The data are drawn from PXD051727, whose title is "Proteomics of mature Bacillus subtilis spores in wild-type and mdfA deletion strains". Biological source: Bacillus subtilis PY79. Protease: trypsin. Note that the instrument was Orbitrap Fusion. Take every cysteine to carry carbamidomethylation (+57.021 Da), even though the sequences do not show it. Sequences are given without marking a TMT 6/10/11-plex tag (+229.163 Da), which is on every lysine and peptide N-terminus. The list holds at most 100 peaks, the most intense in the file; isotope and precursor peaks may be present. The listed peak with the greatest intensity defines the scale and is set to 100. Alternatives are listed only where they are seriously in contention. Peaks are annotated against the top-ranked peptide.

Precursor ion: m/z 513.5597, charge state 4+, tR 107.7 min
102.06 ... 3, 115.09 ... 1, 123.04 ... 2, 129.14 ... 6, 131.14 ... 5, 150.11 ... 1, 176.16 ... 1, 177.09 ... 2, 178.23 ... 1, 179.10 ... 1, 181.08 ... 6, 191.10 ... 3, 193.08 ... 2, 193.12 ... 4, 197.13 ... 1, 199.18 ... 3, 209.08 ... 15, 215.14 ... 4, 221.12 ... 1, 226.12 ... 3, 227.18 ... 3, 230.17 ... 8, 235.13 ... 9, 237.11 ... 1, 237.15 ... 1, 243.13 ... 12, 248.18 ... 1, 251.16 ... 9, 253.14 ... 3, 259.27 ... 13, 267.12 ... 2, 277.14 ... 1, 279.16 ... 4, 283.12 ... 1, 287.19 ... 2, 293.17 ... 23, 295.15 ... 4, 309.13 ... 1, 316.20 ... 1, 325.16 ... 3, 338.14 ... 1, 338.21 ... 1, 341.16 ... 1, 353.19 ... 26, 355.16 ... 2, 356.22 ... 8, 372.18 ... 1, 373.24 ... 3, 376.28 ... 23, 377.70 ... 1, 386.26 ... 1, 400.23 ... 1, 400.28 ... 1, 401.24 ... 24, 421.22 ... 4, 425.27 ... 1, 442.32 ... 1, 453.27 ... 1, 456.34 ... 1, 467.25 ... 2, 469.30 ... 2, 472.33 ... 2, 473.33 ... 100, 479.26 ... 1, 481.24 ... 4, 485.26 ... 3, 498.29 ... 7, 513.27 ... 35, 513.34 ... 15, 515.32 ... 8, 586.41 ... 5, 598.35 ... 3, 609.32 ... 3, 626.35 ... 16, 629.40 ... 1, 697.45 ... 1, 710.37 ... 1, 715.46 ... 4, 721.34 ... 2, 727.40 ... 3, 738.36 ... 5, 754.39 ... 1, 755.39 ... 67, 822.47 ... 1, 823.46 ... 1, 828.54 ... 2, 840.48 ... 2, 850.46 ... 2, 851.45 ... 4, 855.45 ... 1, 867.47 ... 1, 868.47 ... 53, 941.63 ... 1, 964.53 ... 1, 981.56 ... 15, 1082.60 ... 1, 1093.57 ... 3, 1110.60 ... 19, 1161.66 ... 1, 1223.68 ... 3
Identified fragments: 376.28 y1 +K | 473.33 y2 +P | 586.41 y3 +L | 715.46 y4 +E | 828.54 y5 +L | 941.63 y6 +L | 287.19 b1 +G | 401.24 b2 +N | 498.29 b3 +P | 626.35 b4 +Q | 755.39 b5 +E | 868.47 b6 +L | 981.56 b7 +I | 1110.60 b8 +E | 1223.68 b9 +L | 697.45 y4-H2O | 609.32 b4-NH3 | 738.36 b5-NH3 | 850.46 b6-H2O | 851.45 b6-NH3 | 964.53 b7-NH3 | 1093.57 b8-NH3 | 373.24 a2 | 598.35 a4 | 727.40 a5 | 840.48 a6 | 1082.60 a8 | 199.18 int LI-CO | 215.14 int EL-CO | 226.12 int PQ | 227.18 int LI | 243.13 int EL | 338.21 int ELI-H2O | 355.16 int PQE | 356.22 int ELI | 469.30 int LIEL | 485.26 int ELIE | 710.37 int PQELIE | 102.06 immonium E | 230.17 whole tag | 129.14 tag reporter | 131.14 tag reporter
Sequences that fit:
  GNPQELIELLELPK, 99%
Chemical formula: C88[13C]8H161N19[15N]2O27; Bond coverage: 13 of 13; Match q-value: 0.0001; Source protein: FMN reductase [NAD(P)H] (nfrA2, P94424); Taxon: Bacillus subtilis; Residues the ladder does not order: none